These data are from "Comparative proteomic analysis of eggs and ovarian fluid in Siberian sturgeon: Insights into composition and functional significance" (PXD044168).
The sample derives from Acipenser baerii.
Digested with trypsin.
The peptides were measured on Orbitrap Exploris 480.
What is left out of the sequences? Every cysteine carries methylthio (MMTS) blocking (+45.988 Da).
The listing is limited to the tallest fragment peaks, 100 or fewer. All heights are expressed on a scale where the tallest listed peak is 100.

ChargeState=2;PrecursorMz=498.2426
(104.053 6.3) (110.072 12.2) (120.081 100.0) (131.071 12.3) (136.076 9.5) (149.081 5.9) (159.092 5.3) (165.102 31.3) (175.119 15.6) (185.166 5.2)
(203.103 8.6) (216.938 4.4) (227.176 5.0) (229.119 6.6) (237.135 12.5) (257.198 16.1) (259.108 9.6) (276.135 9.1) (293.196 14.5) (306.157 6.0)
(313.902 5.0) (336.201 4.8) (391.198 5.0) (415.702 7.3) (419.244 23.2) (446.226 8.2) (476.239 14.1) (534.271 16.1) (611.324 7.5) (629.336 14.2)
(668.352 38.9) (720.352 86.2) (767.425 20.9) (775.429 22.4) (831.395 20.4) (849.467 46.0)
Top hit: FQWDIMR (prob. 99%)
Theoretical neutral mass: 994.4695 Da | Precursor mass error: +1.2 ppm | Matched intensity: 46% | Backbone bonds with an ion: 5 of 6 | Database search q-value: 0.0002 | Neutral mass: 994.471 Da
Peak labels: 175.119 y1, 306.157 y2, 419.244 y3, 534.271 y4, 720.352 y5, 276.135 b2, 415.702 y6-18^2+, 259.108 b2-17, 229.119 int DI, 104.053 imm. M, 120.081 imm. F, 159.092 imm. W